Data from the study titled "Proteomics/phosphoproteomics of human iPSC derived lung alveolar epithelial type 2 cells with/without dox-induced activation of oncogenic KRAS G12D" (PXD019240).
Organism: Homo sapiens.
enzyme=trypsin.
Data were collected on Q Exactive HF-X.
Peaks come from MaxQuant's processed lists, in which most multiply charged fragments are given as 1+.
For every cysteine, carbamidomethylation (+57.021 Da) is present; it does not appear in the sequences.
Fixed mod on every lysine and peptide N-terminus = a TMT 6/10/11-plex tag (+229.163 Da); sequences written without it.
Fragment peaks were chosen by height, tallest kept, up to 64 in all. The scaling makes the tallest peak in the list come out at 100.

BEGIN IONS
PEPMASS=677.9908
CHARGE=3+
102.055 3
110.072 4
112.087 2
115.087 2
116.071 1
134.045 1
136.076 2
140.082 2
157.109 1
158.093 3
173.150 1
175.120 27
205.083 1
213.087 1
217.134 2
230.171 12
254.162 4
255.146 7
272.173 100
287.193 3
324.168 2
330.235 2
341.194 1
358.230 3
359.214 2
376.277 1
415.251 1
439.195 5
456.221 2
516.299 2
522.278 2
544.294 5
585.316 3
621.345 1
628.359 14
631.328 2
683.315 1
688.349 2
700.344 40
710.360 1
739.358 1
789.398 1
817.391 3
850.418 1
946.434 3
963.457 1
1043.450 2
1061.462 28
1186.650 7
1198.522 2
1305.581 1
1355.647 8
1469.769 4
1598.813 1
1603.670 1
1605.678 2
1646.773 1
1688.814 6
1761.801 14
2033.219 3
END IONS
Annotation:
| m/z | ion |
|---|---|
| 175.12 | y1 +R |
| 272.17 | y2 +P |
| 287.19 | b1 +G |
| 358.23 | b2 +A |
| 415.25 | b3 +G |
| 544.29 | b4 +E |
| 631.33 | b5 +S |
| 688.35 | b6 +G |
| 817.39 | b7 +E |
| 946.43 | b8 +E |
| 1061.46 | b9 +D |
| 1305.58 | b11 +PF |
| 157.11 | y1-H2O |
| 158.09 | y1-NH3 |
| 254.16 | y2-H2O |
| 255.15 | y2-NH3 |
| 710.36 | y6-NH3 |
| 1043.45 | b9-H2O |
| 330.24 | a2 |
| 516.30 | a4 |
| 789.40 | a7 |
| 213.09 | DP internal |
| 341.19 | PSR internal |
| 456.22 | PSRD internal |
| 585.32 | PFPSR internal |
| 700.34 | PFPSRD internal |
| 102.06 | E immonium |
| 112.09 | R-NH3 immonium |
| 230.17 | cleaved tag |
Potential peptides: {"GAGESGEEDPFPSRDPR": "very high, 99%"}
Modified residues: only the fixed ones
Formula: C82[13C]4H131N24[15N]O32
Calculated mass: 2030.9497 Da
Mass error: +0.5 ppm
Share of listed intensity explained: 73%
Bond coverage: 12 of 16
Neutral mass: 2030.951 Da
Residues the ladder does not order: P10-F11, P12-D15